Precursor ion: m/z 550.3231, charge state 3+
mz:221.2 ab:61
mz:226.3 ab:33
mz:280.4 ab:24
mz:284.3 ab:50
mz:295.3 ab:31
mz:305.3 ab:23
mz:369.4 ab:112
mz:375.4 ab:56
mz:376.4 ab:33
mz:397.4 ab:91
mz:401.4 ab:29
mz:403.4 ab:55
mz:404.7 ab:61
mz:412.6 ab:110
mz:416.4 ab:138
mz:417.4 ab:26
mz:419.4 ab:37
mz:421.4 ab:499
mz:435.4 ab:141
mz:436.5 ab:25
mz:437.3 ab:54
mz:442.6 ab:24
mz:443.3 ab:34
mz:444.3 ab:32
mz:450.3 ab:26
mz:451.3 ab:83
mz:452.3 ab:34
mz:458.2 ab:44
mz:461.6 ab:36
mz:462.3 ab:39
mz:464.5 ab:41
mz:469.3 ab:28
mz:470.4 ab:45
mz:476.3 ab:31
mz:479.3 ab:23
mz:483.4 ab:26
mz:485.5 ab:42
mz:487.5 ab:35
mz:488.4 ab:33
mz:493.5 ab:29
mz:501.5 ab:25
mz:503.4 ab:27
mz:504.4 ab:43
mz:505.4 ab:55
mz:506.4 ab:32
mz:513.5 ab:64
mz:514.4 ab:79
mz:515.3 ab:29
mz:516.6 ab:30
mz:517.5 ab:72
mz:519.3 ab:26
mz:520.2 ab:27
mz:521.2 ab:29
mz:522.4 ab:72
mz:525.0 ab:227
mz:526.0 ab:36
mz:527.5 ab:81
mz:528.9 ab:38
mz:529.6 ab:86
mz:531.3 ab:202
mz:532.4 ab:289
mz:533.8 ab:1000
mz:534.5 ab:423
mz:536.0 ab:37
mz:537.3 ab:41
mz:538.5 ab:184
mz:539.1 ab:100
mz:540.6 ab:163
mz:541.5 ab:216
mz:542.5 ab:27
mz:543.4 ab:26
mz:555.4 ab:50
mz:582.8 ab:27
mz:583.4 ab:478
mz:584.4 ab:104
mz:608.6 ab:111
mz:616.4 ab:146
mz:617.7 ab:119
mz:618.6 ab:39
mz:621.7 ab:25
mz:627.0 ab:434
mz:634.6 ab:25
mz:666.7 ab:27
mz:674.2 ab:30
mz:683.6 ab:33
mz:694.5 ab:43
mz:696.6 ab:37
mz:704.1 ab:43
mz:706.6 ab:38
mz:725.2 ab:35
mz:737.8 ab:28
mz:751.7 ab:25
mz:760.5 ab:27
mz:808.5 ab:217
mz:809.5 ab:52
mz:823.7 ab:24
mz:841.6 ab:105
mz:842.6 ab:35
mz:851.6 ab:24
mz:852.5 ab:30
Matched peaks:
- 284.3: b3
- 369.4: a4
- 397.4: b4
- 412.6: y7-H2O²⁺
- 416.4: y3
- 417.4: y3+i
- 421.4: y7²⁺
- 525.0: y9-H2O²⁺
- 529.6: y4
- 533.8: y9²⁺
- 583.4: b5
- 584.4: b5+i
- 608.6: b11-H2O²⁺
- 616.4: y5
- 617.7: b11²⁺
- 627.0: y10²⁺
- 808.5: b7
- 809.5: b7+i
- 841.6: y7
- 842.6: y7+i
Ranked matches:
- LGLLWPQPQSIIQR: 0.99
PTMs: none; Molecular formula: C77H125N21O19; Monoisotopic mass: 1647.9461 Da; Error: +0.9 ppm; Explained intensity: 48%; From protein: Beta-hexosaminidase bacterial type N-terminal domain-containing protein (A0A8W8HZ24); Neutral mass: 1647.947 Da

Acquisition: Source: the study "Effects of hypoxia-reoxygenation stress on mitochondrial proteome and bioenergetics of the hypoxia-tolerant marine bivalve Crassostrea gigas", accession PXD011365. Sample origin: Magallana gigas. Sample details: material: gill mitochondria; extract: phosphoprotein-enriched mitochondrial proteins. Digestion was done with trypsin. Low-resolution MS/MS; allow 0.5 m/z on fragment masses.